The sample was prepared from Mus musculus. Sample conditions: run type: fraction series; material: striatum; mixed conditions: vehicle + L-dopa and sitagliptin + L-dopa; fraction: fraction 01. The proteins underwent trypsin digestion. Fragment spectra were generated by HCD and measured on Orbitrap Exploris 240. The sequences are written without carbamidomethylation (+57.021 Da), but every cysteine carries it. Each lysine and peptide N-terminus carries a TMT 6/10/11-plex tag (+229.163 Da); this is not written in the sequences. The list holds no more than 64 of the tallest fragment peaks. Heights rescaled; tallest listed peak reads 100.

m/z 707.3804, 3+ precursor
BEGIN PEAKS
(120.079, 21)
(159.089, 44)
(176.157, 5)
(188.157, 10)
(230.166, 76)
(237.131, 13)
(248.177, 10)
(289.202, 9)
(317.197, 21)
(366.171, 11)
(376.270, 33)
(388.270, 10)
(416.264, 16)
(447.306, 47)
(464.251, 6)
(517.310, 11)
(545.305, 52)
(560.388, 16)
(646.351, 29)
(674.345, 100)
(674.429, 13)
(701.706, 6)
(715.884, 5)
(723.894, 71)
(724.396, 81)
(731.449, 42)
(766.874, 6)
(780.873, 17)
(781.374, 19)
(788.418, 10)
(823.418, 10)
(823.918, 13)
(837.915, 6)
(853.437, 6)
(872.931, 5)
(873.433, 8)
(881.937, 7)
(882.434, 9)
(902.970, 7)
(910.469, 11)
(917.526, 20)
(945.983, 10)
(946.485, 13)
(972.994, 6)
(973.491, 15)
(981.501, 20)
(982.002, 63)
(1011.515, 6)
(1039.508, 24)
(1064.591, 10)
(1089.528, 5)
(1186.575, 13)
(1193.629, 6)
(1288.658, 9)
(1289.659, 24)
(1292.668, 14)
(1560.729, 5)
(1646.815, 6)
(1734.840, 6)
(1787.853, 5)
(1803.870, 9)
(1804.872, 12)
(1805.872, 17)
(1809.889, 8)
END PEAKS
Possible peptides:
#1 SVEEPREFWGNIAK | 99%
Modifications: only the fixed ones | Chemical formula: C91[13C]8H152N22[15N]2O27 | Explained intensity: 70% | Bond coverage: 12 of 13 | Neutral mass: 2119.119 Da | Order not shown by the fragments: P5-R6
Peak annotations: 674.35 b4, 724.40 y10(2+) 13C, 230.17 cleaved tag, 723.89 y10(2+), 545.31 b3, 447.31 y2, 159.09 immonium W, 731.45 y5, 376.27 y1, 646.35 a4, 1039.51 b7-NH3, 120.08 immonium F, 317.20 b1, 917.53 y6, 781.37 b11(2+) 13C, 780.87 b11(2+), 416.26 b2, 560.39 y3, 674.43 y4, 1186.58 b8-NH3, 910.47 b6-NH3, 517.31 a3, 788.42 y11(2+), 388.27 a2, 1064.59 y7, 289.20 a1, 873.43 b13(2+) 13C, 1193.63 y8, 701.71 p-NH3(3+), 464.25 b6(2+), 1560.73 b11, 872.93 b13(2+)